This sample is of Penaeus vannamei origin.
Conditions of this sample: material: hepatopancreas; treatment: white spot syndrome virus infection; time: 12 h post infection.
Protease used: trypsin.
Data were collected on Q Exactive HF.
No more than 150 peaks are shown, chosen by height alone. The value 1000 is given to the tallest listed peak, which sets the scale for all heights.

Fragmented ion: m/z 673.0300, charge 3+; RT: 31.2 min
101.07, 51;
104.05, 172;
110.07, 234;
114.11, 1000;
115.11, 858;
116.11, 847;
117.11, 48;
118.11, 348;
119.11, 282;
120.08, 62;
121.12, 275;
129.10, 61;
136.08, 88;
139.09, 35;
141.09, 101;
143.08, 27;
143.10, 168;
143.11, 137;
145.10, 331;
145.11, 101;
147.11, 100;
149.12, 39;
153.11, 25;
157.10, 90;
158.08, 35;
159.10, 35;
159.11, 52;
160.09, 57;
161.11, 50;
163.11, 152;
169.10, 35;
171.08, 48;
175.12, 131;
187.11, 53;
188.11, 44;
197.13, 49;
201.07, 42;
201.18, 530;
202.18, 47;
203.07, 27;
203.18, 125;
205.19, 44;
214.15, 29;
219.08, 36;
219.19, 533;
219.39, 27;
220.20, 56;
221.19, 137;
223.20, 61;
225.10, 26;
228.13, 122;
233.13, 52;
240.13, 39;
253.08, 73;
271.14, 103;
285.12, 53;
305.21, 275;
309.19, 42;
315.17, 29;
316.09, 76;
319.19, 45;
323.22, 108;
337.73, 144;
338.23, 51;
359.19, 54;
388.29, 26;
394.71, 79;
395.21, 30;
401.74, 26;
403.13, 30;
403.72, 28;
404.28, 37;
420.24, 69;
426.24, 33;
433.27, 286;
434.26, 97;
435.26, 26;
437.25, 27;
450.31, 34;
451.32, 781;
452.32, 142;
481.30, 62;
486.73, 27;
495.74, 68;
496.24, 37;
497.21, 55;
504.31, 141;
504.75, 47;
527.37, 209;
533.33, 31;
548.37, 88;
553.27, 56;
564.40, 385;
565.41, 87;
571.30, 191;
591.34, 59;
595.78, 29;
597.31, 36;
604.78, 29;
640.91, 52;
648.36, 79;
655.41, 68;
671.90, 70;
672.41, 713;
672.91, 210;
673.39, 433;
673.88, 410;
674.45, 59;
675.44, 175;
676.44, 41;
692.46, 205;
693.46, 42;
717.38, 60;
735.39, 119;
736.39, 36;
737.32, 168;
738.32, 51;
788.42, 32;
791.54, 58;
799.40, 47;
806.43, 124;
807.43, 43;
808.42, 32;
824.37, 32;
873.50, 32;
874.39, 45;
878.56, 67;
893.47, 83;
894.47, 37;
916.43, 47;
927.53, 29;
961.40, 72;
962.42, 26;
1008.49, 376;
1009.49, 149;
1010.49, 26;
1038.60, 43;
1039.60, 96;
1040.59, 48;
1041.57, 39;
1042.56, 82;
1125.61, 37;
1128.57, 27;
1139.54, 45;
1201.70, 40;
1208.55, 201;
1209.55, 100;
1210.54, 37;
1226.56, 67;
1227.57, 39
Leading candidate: [iTRAQ8plex]-QASGSASDMSVQLK[iTRAQ8plex]
Match confidence: 0.99
Mods: an iTRAQ 8-plex tag on the N-terminus and an iTRAQ 8-plex tag on K14
Chemical formula: C70[13C]14H145N23[15N]2O29S
Monoisotopic mass: 2016.0771 Da
Precursor error: -4.4 ppm
Bonds covered: 13 of 13
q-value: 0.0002
Organism: Penaeus vannamei
Measured neutral mass: 2016.068 Da
Stretches of unproven order: none
Identified fragments: 114.11 (reporter), 115.11 (reporter), 116.11 (reporter), 451.32 (y1), 564.40 (y2), 1008.49 (b8), 118.11 (reporter), 433.27 (b1), 119.11 (reporter), 121.12 (reporter), 692.46 (y3), 1208.55 (b10-H2O), 675.44 (y3-NH3), 104.05 (imm. M), 1009.49 (b8 M+1), 452.32 (y1 M+1), 504.31 (b2), 806.43 (b6), 735.39 (b5), 1209.55 (b10-H2O M+1), 565.41 (y2 M+1), 893.47 (b7), 648.36 (b4), 878.56 (y5), 1226.56 (b10), 717.38 (b5-H2O), 591.34 (b3), 674.45 (y3-H2O), 791.54 (y4), 101.07 (imm. Q), 117.11 (reporter), 1139.54 (b9), 807.43 (b6 M+1), 693.46 (y3 M+1), 676.44 (y3-NH3 M+1), 1227.57 (b10 M+1), 1210.54 (b10-H2O M+2), 894.47 (b7 M+1), 788.42 (b6-H2O), 315.17 (internal SVQ), 1010.49 (b8 M+2)